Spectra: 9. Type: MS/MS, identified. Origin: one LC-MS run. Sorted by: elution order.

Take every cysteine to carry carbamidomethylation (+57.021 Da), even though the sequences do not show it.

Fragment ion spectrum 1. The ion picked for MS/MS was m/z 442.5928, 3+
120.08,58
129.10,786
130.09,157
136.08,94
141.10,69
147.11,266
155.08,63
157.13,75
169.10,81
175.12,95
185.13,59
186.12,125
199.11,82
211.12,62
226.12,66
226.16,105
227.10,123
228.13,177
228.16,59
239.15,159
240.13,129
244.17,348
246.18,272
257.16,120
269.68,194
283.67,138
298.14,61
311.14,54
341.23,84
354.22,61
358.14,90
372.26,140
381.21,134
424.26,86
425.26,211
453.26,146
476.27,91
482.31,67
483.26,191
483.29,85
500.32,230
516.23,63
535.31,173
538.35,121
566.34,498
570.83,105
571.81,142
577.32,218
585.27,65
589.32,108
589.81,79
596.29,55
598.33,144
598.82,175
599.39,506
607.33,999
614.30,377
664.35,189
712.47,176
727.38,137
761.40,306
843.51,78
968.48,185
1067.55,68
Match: GKAPEMIVQKPK
Assignment confidence: high
Mods: none
Peak labels:
120.08: b3-H2O++
129.10: y1-H2O
130.09: y1-NH3
147.11: y1
169.10: b2-NH3
186.12: b2
226.16: y2-H2O
239.15: b3-H2O
240.13: b3-NH3
244.17: y2
257.16: b3
298.14: int APE
358.14: int PEM
372.26: y3
482.31: y4-H2O
483.26: b5
483.29: y4-NH3
500.32: y4
535.31: y9++
570.83: y10++
596.29: b6-H2O
599.39: y5
614.30: b6
712.47: y6
727.38: b7
843.51: y7
Probable second peptide in the scan: IARPQPSTTEVK, charge 3, m/z 442.92; its peaks: b2 185.13, y2 246.18, b3 341.23, y4 476.27, b5 566.34, y5 577.32, y6 664.35, y7 761.40

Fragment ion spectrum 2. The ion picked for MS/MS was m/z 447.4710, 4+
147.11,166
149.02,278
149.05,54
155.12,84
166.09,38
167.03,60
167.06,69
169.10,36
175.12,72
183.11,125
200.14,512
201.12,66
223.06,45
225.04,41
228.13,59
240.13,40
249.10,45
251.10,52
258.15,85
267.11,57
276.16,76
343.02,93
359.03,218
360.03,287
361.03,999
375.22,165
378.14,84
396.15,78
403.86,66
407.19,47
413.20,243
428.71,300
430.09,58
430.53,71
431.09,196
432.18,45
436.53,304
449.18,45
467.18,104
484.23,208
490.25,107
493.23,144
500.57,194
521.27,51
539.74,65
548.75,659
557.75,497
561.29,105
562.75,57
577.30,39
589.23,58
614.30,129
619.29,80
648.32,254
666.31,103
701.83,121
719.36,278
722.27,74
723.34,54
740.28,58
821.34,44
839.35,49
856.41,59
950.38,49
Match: SSLPADESVKDHSTTGR
Assignment confidence: fairly high
Mods: none
Peak labels:
175.12: y1
500.57: y14+++
521.27: y5
666.31: y12++
701.83: y13++

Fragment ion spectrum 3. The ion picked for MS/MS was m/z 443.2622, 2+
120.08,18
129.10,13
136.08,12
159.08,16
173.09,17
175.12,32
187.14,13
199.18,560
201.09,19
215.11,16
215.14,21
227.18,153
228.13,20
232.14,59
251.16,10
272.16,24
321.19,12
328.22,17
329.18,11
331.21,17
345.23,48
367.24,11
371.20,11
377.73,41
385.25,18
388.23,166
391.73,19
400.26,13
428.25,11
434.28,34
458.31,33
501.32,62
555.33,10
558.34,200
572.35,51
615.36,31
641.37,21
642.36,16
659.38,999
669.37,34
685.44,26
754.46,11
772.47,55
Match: EALNIIGR
Assignment confidence: fairly high
Mods: none
Peak labels:
173.09: a2
175.12: y1
201.09: b2
215.11: y2-NH3
232.14: y2
345.23: y3
458.31: y4
555.33: y5-NH3
572.35: y5
685.44: y6
Probable second peptide in the scan: LITGLGVGR, charge 2, m/z 443.28; its peaks: b2 227.18, b3 328.22, y3 331.21, b4 385.25, y4 388.23, y5 501.32, y6 558.34, y7 659.38, y8 772.47

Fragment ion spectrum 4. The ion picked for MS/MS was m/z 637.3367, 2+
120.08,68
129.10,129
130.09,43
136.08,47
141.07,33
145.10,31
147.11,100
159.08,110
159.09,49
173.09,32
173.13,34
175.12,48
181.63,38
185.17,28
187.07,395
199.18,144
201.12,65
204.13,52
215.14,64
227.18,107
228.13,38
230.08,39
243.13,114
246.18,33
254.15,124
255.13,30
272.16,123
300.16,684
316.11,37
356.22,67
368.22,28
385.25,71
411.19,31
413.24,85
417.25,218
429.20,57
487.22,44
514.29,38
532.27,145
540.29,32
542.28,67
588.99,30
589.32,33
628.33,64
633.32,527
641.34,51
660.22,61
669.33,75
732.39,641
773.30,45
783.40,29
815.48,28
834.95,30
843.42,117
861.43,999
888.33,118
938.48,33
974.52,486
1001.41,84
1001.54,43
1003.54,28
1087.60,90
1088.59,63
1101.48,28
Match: GELLEVTDGNVK
Assignment confidence: high
Mods: none
Peak labels:
129.10: y1-H2O
130.09: y1-NH3
147.11: y1
159.08: a2
173.13: int VT-CO
187.07: b2
199.18: int LL-CO
201.12: int VT
215.14: int EL-CO
227.18: int LL
243.13: int EL
246.18: y2
272.16: a3
300.16: b3
356.22: int ELL
385.25: a4
413.24: b4
417.25: y4
514.29: a5
532.27: y5
542.28: b5
628.33: precursor-H2O++
633.32: y6
732.39: y7
843.42: y8-H2O
861.43: y8
974.52: y9
1087.60: y10

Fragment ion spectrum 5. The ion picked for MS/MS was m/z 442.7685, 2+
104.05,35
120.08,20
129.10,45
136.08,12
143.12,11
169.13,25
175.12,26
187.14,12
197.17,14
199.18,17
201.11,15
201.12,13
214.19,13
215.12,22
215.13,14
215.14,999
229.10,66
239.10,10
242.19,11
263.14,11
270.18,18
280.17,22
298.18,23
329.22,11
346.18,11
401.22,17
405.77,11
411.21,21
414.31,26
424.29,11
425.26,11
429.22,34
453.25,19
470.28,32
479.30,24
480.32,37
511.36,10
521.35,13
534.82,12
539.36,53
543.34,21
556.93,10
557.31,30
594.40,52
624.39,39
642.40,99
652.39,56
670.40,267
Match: KLSLPMPV
Assignment confidence: fairly high
Mods: none
Peak labels:
104.05: immonium M
201.11: int PM-CO
201.12: int LS
214.19: a2
215.14: y2
229.10: int PM
242.19: b2
270.18: b5++
280.17: int SLP-H2O
298.18: int SLP
329.22: b3
346.18: y3
424.29: b4-H2O
429.22: int SLPM
511.36: a5
521.35: b5-H2O
539.36: b5
642.40: a6
652.39: b6-H2O
670.40: b6

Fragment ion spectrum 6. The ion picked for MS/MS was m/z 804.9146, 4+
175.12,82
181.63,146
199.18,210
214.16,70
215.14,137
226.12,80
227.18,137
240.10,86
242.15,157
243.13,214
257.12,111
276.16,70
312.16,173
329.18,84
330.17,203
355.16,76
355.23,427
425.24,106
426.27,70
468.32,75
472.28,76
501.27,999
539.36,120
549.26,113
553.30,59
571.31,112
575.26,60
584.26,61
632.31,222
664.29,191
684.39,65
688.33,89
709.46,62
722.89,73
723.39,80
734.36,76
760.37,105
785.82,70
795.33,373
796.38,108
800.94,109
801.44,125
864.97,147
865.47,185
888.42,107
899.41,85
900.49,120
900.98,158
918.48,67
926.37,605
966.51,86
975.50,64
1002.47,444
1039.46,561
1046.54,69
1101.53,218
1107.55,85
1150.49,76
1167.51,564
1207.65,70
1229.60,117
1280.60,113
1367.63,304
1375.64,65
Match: LLQIAGISPHGNALGASMQQQVNQQMPQEK
Assignment confidence: fairly high
Mods: none
Peak labels:
199.18: a2
227.18: b2
242.15: int IAG
276.16: y2
329.18: int AGIS
355.16: int PQE
355.23: b3
426.27: int LQIA
468.32: b4
501.27: y4
539.36: b5
632.31: y5
684.39: b14-H2O++
709.46: b7
734.36: y12-H2O++
760.37: y6
800.94: b17++
801.44: b17++ iso1
888.42: y7
1002.47: y8
1101.53: y9
1229.60: y10
Probable second peptide in the scan: IESIQLMMDSETGR, charge 2, m/z 805.38; its peaks: y1 175.12, b2 243.13, b3 330.17, y5 549.26, b5 571.31, y6 664.29, y7 795.33, y8 926.37, y9 1039.46, y10 1167.51, y11 1280.60, y12 1367.63

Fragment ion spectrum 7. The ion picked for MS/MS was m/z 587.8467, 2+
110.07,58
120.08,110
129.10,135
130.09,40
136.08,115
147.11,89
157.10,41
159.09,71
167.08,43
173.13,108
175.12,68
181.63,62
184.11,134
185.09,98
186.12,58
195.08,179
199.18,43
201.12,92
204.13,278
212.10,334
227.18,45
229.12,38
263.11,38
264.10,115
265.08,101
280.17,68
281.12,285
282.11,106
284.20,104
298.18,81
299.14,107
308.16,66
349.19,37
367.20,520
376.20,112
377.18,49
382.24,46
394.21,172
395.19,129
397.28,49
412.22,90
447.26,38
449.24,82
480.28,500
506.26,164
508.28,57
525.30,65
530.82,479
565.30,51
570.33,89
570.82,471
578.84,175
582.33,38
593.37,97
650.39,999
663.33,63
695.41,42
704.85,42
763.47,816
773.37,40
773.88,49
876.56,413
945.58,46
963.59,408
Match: NPSLLGILYGK
Assignment confidence: high
Mods: none
Peak labels:
129.10: y1-H2O
130.09: y1-NH3
136.08: immonium Y
147.11: y1
157.10: int PS-CO
167.08: int PS-H2O
173.13: int SL-CO
184.11: a2
185.09: int PS
186.12: y2-H2O
195.08: b2-NH3
199.18: int LL-CO
201.12: int SL
204.13: y2
212.10: b2
227.18: int LL
280.17: int PSL-H2O
281.12: b3-H2O
282.11: b3-NH3
284.20: int LLG
298.18: int PSL
299.14: b3
349.19: y3-H2O
367.20: y3
382.24: y7++
394.21: b4-H2O
395.19: b4-NH3
397.28: int LLGI
412.22: b4
447.26: int GILY
480.28: y4
508.28: b5-NH3
525.30: b5
530.82: y10++
565.30: b6-NH3
578.84: precursor-H2O++
582.33: b6
593.37: y5
650.39: y6
695.41: b7
763.47: y7
876.56: y8
945.58: y9-H2O
963.59: y9

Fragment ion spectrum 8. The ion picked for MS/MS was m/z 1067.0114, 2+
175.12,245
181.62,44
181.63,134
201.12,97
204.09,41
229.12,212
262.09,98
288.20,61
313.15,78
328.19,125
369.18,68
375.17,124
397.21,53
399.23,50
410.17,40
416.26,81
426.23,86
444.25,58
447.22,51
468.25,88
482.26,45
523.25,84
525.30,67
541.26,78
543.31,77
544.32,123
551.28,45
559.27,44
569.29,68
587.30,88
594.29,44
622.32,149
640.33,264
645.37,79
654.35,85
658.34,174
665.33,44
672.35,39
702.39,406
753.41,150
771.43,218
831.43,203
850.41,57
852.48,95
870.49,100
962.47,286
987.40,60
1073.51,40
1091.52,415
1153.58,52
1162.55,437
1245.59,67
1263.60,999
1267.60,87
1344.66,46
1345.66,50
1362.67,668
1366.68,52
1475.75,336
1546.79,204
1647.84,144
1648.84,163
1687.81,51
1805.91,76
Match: M(ox)NLASSFVNGFVNAAFGQDK
Assignment confidence: fairly high
Mods: oxidation on M1
Peak labels:
262.09: b2
375.17: b3
447.22: y4
594.29: y5
665.33: y6
850.41: y8
1267.60: y12
1366.68: y13
1687.81: y16
Probable second peptide in the scan: DLVSATALVTAEMEGTQQLR, charge 2, m/z 1067.05; its peaks: y1 175.12, b2 229.12, y2 288.20, b3 328.19, y3 416.26, y4 544.32, b6 587.30, y5 645.37, b7 658.34, y6 702.39, b8 771.43, y7 831.43, b9 870.49, y8 962.47, y9 1091.52, y10 1162.55, y11 1263.60, y12 1362.67, y13 1475.75, y14 1546.79, y15 1647.84, y17 1805.91

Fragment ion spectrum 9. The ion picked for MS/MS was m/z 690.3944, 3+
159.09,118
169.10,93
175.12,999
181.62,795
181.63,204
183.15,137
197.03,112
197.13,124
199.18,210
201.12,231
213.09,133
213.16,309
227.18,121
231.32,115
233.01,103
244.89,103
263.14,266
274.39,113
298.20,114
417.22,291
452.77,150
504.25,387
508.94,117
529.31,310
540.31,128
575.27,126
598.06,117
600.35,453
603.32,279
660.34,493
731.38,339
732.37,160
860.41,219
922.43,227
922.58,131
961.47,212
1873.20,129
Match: VLISNLLELLTEAGVSGQGR
Assignment confidence: fairly high
Mods: none
Peak labels:
175.12: y1
199.18: int LI-CO
201.12: int IS
213.16: b2
227.18: int LI
417.22: y4
504.25: y5
603.32: y6
660.34: y7
731.38: y8
961.47: y10

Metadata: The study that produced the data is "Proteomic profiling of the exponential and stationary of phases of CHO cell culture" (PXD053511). The sample was prepared from Cricetulus griseus. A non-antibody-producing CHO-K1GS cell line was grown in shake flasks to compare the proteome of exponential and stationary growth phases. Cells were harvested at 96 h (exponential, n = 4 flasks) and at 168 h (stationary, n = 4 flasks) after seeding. Recorded for this sample: strain: CHO-K1GS (non-antibody producing); material: cell pellet; medium: CD FortiCHO with 4 mM L-glutamine; treatment: cycloheximide before harvest; dose: 100 µg/ml for 5 min; time: 96 h (exponential phase). The protein sample was treated with trypsin for digestion. Spectra were acquired by HCD fragmentation; the instrument was Orbitrap Eclipse.